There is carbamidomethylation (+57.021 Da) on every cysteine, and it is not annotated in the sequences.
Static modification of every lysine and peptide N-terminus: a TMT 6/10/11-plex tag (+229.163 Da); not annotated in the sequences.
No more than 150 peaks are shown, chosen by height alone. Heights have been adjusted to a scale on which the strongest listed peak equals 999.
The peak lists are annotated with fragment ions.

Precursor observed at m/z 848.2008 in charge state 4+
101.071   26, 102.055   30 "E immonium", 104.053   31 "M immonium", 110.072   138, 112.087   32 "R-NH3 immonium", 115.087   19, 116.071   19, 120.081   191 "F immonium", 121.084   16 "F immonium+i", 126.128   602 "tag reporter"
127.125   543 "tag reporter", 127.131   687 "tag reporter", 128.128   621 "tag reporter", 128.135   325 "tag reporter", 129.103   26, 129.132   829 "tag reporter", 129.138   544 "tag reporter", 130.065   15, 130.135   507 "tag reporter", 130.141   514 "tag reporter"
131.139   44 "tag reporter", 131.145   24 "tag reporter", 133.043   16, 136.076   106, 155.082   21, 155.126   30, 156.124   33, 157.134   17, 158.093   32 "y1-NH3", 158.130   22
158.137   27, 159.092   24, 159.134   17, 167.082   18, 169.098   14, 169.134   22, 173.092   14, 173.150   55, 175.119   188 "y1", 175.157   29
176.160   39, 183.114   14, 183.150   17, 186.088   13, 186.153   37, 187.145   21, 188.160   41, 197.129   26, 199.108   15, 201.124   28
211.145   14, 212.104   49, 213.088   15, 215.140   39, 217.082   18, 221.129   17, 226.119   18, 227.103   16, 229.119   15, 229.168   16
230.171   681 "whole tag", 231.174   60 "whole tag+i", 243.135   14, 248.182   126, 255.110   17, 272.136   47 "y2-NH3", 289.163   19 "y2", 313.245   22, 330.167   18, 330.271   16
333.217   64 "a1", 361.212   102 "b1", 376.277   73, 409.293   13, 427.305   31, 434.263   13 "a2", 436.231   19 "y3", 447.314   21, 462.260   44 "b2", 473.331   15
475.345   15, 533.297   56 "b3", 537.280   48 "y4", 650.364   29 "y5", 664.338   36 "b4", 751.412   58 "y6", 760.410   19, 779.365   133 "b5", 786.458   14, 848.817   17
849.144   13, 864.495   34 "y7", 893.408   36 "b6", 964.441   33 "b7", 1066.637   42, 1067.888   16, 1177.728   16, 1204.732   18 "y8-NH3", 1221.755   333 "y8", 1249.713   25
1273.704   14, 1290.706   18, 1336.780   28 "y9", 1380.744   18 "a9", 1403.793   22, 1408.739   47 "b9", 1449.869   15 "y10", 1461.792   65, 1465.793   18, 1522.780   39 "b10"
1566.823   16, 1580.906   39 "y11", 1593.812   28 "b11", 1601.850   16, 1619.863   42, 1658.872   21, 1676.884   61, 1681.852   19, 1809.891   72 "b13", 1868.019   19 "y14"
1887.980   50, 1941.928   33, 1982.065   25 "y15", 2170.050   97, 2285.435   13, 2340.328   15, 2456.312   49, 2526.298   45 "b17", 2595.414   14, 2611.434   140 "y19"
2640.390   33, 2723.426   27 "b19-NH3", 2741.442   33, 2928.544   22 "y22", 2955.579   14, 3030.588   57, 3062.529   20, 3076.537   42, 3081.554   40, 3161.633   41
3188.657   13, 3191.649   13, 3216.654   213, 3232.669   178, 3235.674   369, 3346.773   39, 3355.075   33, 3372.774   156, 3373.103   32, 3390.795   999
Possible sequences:
- MTAMDNASKNASEMIDKLTLTFNR | very strong, 99%
Elemental formula: C136[13C]12H248N35[15N]3O45S3
Precursor error: -0.6 ppm
Share of listed intensity explained: 64%
Backbone bonds with an ion: 21 of 23
From protein: ATP synthase F(1) complex subunit gamma, mitochondrial (ATP5F1C, P36542)
Location: 254-277
Protein's organism: Homo sapiens
Measured neutral mass: 3388.774 Da
Stretches of unproven order: S8-K9, S12-E13

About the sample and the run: Sample species: Homo sapiens. Conditions of this sample: strain: iPSC line with NKX2-1 GFP and SFTPC tdTomato reporters; material: iPSC-derived alveolar epithelial type 2 cells; genotype: doxycycline-inducible KRAS G12D in AAVS1; extract: whole proteome; tmt mix: doxycycline vs vehicle. Proteolysis was carried out with trypsin. Note that the instrument was Q Exactive HF-X. Fragments with a clear isotope pattern were recalculated as singly charged ions.